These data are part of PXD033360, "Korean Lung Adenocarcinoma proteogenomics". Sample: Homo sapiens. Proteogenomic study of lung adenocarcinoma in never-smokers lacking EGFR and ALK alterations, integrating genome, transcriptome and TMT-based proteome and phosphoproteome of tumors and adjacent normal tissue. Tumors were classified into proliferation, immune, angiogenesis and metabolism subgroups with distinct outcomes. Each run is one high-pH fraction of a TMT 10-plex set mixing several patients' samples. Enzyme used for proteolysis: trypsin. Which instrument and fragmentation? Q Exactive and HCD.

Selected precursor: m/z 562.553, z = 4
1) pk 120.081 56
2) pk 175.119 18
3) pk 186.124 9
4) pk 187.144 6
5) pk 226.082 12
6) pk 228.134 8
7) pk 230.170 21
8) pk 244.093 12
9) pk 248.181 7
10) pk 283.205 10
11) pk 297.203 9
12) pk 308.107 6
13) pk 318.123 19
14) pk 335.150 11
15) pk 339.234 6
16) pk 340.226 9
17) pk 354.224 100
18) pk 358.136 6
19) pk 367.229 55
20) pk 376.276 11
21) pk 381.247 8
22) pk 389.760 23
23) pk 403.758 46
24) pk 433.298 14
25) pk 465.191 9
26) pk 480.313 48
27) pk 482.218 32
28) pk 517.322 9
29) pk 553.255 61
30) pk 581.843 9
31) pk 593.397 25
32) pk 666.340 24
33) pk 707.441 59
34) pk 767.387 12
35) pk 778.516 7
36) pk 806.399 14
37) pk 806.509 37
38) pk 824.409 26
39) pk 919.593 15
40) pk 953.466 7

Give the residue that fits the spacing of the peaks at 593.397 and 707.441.
Observed difference: 114.044. Matching residue: asparagine (N). Residue mass: 114.043.

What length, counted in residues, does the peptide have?
Peptide length = 17 residues.

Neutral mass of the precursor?
That works out to 2246.183 Da: (m/z − 1.00728) × 4.

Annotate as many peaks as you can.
[(175.12, "y1 +R"), (335.15, "y2 +C[Carbamidomethyl]"), (482.22, "y3 +F"), (553.26, "y4 +A"), (666.34, "y5 +L"), (767.39, "y6 +T"), (824.41, "y7 +G"), (367.23, "b1 +[TMT6plex]-H"), (480.31, "b2 +L"), (593.40, "b3 +L"), (297.20, "b3²⁺"), (707.44, "b4 +N"), (354.22, "b4²⁺"), (806.51, "b5 +V"), (403.76, "b5²⁺"), (919.59, "b6 +I"), (517.32, "b7²⁺ +N"), (581.84, "b8²⁺ +E"), (318.12, "y2-NH3"), (465.19, "y3-NH3"), (806.40, "y7-H2O"), (953.47, "y8-H2O"), (339.23, "a1"), (778.52, "a5"), (226.08, "int. NE-H2O"), (228.13, "int. LN"), (244.09, "int. NE"), (308.11, "int. FC[Carbamidomethyl]"), (358.14, "int. NEN"), (120.08, "F immonium"), (230.17, "whole tag")]

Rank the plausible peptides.
[TMT6plex]-HLLNVINENFGTLAFC[Carbamidomethyl]R
Reliability: high, 99%

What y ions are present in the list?
y1, y2, y3, y4, y5, y6 and y7.

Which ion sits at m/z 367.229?
The peak at m/z 367.229 comes from b1, that is, the first residue (H), charge 1+.